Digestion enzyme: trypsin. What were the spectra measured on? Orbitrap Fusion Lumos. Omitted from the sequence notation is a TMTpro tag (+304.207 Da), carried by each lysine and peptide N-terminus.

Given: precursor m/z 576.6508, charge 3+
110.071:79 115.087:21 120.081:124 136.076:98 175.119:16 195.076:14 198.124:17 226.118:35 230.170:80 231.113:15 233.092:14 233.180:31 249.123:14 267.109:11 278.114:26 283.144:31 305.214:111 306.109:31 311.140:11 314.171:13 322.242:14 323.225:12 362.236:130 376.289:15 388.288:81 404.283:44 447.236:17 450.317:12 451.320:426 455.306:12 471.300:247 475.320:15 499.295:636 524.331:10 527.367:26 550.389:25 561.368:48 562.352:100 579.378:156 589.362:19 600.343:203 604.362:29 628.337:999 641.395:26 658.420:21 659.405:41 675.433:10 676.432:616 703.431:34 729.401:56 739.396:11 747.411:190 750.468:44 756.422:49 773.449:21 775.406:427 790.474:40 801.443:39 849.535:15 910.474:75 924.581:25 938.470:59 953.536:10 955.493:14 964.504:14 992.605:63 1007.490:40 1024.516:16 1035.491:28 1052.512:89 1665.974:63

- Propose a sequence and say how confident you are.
  - GHEFYNPQK, probability 99%

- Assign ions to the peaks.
  110.071 = imm H | 120.081 = imm F | 136.076 = imm Y | 198.124 = internal-PQ-CO | 226.118 = internal-PQ | 267.109 = internal-HE | 278.114 = internal-YN | 283.144 = internal-FY-CO | 305.214 = intact tag | 311.140 = internal-FY | 362.236 = b1 | 451.320 = y1 | 471.300 = a2 | 499.295 = b2 | 561.368 = y2-H2O | 562.352 = y2-NH3 | 579.378 = y2 | 600.343 = a3 | 628.337 = b3 | 658.420 = y3-H2O | 659.405 = y3-NH3 | 676.432 = y3 | 747.411 = a4 | 773.449 = y4-NH3 | 775.406 = b4 | 790.474 = y4 | 910.474 = a5 | 938.470 = b5 | 953.536 = y5 | 1024.516 = a6 | 1035.491 = b6-NH3 | 1052.512 = b6

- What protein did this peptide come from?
  mRNA export factor (Rae1, Q8C570), residues 341 to 349.

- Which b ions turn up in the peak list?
  b1, b2, b3, b4, b5 and b6.

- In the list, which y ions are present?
  y1, y2, y3, y4 and y5.